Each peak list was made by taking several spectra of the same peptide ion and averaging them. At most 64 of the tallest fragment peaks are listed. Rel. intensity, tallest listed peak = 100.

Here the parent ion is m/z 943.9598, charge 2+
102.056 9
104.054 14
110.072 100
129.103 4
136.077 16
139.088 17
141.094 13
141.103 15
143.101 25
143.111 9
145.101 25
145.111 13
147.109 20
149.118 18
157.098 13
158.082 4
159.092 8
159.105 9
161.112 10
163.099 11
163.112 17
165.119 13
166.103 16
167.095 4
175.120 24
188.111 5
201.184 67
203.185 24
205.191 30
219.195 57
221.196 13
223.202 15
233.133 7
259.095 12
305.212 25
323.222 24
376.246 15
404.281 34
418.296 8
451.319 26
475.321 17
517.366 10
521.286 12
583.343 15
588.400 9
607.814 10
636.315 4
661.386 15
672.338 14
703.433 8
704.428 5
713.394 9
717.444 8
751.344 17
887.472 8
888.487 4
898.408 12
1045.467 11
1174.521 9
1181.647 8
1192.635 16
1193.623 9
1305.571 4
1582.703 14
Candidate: (itraq8)-TN(deam)DDFFEMMK(itraq8), probability 0.90
PTMs: an iTRAQ 8-plex tag on the N-terminus, deamidation on N2 and an iTRAQ 8-plex tag on K10
Monoisotopic mass: 1885.9051 Da
Bonds covered: 8 of 9
Organism: Escherichia coli
Order not shown by the fragments: T1-N2
Annotation: y1 at 451.319, cleaved tag at 305.212, b4 at 751.344, imm(M) at 104.054, b2 at 521.286, b5 at 898.408, b6 at 1045.467, b7 at 1174.521, y3 at 713.394, imm(E) at 102.056, b3 at 636.315, b8 at 1305.571

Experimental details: Organism: Escherichia coli. The fragmentation method was HCD.